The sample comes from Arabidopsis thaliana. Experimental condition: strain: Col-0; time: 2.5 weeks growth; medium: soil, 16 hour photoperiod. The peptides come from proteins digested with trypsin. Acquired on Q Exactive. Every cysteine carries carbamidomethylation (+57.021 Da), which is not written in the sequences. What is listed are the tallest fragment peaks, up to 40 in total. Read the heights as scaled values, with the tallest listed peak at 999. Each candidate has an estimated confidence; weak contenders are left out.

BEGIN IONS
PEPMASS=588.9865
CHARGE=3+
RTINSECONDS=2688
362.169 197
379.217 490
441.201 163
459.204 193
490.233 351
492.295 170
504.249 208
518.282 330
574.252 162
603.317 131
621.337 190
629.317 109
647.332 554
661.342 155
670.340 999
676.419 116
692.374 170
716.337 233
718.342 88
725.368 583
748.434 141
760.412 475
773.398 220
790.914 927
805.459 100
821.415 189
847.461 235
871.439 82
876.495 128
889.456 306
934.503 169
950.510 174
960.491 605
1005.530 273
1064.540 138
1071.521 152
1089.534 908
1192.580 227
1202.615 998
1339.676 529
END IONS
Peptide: ALLQHLEAELEELEK (confidence 0.99)
Mods: none; Explained intensity: 69%; Bond coverage: 10 of 14; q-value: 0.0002; Precursor neutral mass: 1763.938 Da
Annotation:
int(LLQH) 492.295
y4 518.282
y5-H2O 629.317
y5 647.332
y11-H2O++ 661.342
y11++ 670.340
b6 676.419
y12-H2O++ 725.368
y6 760.412
y13++ 790.914
b7 805.459
y14++ 847.461
y7-H2O 871.439
b8 876.495
y7 889.456
y8 960.491
b9 1005.530
y9-H2O 1071.521
y9 1089.534
y10 1202.615
y11 1339.676